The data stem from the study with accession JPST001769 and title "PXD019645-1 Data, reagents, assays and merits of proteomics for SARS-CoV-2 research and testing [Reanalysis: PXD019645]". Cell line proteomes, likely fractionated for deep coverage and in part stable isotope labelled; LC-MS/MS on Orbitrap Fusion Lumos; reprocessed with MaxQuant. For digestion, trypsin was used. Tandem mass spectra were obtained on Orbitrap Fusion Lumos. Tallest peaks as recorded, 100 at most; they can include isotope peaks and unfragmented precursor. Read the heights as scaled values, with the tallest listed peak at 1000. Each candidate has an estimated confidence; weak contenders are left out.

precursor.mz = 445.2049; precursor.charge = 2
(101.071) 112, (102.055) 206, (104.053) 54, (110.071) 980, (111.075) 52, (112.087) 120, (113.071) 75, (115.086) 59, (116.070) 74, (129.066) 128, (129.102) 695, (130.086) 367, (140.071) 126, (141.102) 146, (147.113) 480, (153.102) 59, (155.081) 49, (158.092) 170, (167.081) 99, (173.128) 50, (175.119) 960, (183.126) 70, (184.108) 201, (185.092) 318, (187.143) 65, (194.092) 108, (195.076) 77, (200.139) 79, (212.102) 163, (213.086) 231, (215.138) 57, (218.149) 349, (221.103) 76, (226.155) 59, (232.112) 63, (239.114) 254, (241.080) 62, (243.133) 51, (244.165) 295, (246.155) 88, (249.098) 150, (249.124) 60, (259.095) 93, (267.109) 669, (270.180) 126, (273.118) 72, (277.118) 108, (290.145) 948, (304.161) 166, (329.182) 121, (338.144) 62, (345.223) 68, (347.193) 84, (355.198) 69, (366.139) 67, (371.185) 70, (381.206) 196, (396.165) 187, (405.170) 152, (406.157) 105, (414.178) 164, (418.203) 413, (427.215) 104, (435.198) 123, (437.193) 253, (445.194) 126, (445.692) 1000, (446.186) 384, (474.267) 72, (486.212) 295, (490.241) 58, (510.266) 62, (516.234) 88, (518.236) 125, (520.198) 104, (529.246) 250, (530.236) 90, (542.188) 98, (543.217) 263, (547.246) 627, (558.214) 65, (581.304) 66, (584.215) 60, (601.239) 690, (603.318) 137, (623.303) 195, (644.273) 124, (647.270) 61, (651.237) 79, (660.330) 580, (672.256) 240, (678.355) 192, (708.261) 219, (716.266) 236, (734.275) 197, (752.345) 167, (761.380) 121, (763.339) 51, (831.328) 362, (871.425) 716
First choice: HEFEEAK
Match probability: 99%
Alternative assignments: -
Formula: C39H56N10O14; Explained intensity: 28%; Bond coverage: 6 of 6; Measured neutral mass: 888.395 Da
Ions assigned:
147.113 y1
218.149 y2
347.193 y3
623.303 y5
752.345 y6
267.109 b2
414.178 b3
543.217 b4
672.256 b5
129.102 y1-H2O
130.086 y1-NH3
200.139 y2-H2O
329.182 y3-H2O
249.098 b2-H2O
396.165 b3-H2O
239.114 a2
102.055 E immonium
110.071 H immonium
111.075 H immonium isotope